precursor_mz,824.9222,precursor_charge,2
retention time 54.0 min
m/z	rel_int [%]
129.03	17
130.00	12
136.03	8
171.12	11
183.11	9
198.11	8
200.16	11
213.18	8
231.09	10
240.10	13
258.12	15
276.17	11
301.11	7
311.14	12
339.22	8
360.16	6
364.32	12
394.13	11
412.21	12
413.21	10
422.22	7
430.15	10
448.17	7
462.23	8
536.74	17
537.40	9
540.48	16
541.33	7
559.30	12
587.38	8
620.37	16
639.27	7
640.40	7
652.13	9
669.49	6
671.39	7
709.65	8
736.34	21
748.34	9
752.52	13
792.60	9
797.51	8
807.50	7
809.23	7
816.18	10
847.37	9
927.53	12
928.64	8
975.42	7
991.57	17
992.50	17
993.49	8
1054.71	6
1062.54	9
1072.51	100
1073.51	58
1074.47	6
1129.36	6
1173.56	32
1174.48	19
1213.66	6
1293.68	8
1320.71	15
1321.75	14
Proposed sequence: LGSAFTPQVQGTWEK
Confidence: 99%
Calculated mass: 1647.8257 Da; Precursor mass error: +2.5 ppm; Intensity explained: 52%; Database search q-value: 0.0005; Protein match: Hemoglobin subunit beta-2-like (LOC108703093, A0A1L8EQ32); Location: 119-133; Residues the ladder does not order: L1-G2, G11-T12, E14-K15
Peak annotations:
| m/z | ion |
|---|---|
| 129.03 | y1-H2O |
| 171.12 | b2 |
| 240.10 | b3-H2O |
| 258.12 | b3 |
| 276.17 | y2 |
| 301.11 | a4 |
| 311.14 | b4-H2O |
| 448.17 | a5 |
| 462.23 | y3 |
| 536.74 | y9^2 |
| 559.30 | b6-H2O |
| 587.38 | y10^2 |
| 620.37 | y5 |
| 748.34 | y6 |
| 816.18 | precursor-H2O^2 |
| 847.37 | y7 |
| 975.42 | y8 |
| 1072.51 | y9 |
| 1073.51 | y9 13C |
| 1173.56 | y10 |
| 1174.48 | y10 13C |
| 1320.71 | y11 |
| 1321.75 | y11 13C |

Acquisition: Source organism: Xenopus laevis. Recorded for this sample: material: egg extract; extract: biotinylated H3.3 N-terminal tail peptide pull-down, streptavidin beads. Proteins were proteolysed with trypsin. Fragmentation was carried out by HCD, with Orbitrap Fusion as the instrument. MS2 resolution: low (0.5 m/z tolerance).